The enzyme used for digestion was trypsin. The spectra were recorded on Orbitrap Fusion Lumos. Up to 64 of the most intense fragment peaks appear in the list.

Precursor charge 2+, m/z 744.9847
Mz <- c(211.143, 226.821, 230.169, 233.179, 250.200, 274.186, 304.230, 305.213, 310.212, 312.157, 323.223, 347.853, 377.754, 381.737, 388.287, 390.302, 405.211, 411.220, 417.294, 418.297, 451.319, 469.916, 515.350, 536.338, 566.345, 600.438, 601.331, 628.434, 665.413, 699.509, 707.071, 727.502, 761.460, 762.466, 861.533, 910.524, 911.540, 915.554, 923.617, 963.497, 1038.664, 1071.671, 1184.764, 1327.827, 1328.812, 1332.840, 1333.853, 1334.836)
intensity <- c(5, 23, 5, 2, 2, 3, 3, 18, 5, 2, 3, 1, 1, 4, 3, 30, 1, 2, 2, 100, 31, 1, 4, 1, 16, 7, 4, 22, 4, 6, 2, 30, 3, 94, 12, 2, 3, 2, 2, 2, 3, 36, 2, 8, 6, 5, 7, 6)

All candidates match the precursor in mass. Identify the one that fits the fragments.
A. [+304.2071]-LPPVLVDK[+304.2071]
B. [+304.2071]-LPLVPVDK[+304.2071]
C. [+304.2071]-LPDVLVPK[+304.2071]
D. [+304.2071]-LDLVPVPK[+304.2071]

B, sequence [+304.2071]-LPLVPVDK[+304.2071].

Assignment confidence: high, 99%
What each peak is:
m/z 211.143: internal-PL
m/z 305.213: intact tag
m/z 310.212: internal-PLV
m/z 312.157: internal-PVD
m/z 381.737: y4(2+)
m/z 390.302: a1
m/z 411.220: internal-VPVD
m/z 418.297: b1
m/z 451.319: y1
m/z 515.350: b2
m/z 536.338: y7(2+)
m/z 566.345: y2
m/z 600.438: a3
m/z 628.434: b3
m/z 665.413: y3
m/z 699.509: a4
m/z 727.502: b4
m/z 762.466: y4
m/z 861.533: y5
m/z 923.617: b6
m/z 1071.671: y7